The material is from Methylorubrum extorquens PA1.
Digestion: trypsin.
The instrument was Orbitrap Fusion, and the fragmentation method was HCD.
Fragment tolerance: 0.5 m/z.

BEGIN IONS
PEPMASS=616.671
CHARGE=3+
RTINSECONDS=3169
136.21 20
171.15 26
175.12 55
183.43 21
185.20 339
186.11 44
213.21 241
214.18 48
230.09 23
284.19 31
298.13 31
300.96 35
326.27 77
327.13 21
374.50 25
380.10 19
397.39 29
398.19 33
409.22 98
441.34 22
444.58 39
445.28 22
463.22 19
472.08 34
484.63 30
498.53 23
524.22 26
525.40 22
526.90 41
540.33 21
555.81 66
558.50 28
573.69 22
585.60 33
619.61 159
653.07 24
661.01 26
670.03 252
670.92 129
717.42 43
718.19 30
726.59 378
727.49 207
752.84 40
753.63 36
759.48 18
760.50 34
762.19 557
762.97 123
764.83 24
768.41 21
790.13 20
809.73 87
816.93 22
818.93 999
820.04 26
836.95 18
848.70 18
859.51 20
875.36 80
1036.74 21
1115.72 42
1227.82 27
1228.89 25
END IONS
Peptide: VLLALTQGGVSREDAYR (secure)
Elemental formula: C80H134N24O26
Calculated mass: 1846.9901 Da
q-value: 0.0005
Measured neutral mass: 1846.991 Da
Stretches of unproven order: Q7-G8, G9-E13, A15-Y16
Matched peaks: {"y1": 175.12, "y3": 409.22, "y4": 524.22, "y9++": 526.90, "y11++": 619.61, "y12++": 670.03, "y13++": 726.59, "y14++": 762.19, "y16++": 875.36, "b2": 213.21, "b3": 326.27, "b4": 397.39, "y13-H2O++": 717.42, "y15-H2O++": 809.73, "a2": 185.20}